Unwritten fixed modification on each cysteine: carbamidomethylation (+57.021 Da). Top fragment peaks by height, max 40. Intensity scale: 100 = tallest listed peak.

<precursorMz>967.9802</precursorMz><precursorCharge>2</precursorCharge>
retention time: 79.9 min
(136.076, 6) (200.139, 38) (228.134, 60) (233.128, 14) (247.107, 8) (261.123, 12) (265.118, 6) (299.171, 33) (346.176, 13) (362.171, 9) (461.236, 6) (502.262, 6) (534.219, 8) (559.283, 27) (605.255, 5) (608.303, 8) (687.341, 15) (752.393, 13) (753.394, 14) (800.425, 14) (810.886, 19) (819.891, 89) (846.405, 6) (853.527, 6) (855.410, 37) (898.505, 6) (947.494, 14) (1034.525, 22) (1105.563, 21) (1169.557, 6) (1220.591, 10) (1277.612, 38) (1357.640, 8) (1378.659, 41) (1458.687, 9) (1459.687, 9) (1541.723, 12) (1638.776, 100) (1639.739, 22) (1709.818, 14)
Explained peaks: 461.236 y5, 608.303 y6, 1169.557 y11, 1357.640 y13, 1458.687 y14, 265.118 b2, 247.107 b2-H2O, 346.176 b3-H2O, 136.076 Y immonium, 1459.687 y14 isotope
Sequences that fit:
#1 YTVLTSTGNNYIFGAGEK | good, 90%
PTMs: none; Chemical formula: C87H131N21O29; Precursor mass error: +1.9 ppm; Intensity explained: 10%; Bonds covered: 6 of 17; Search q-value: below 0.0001; Observed mass: 1933.946 Da
Looks chimeric with: NIAPYTGDASFLQGPTER, charge 2, m/z 968.97; its peaks: 228.134 b2, 299.171 b3, 502.262 y4, 559.283 b5, 687.341 y6, 800.425 y7, 947.494 y8, 1034.525 y9, 1105.563 y10, 1220.591 y11, 1277.612 y12, 1378.659 b13, 1541.723 y14, 1638.776 y15, 1709.818 y16

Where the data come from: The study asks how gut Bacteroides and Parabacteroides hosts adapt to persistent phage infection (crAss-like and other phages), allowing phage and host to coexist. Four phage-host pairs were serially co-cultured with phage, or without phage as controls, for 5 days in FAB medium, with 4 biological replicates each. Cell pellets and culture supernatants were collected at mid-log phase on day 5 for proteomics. Enzyme: trypsin. Fragmentation: HCD; instrument: Orbitrap Exploris 480.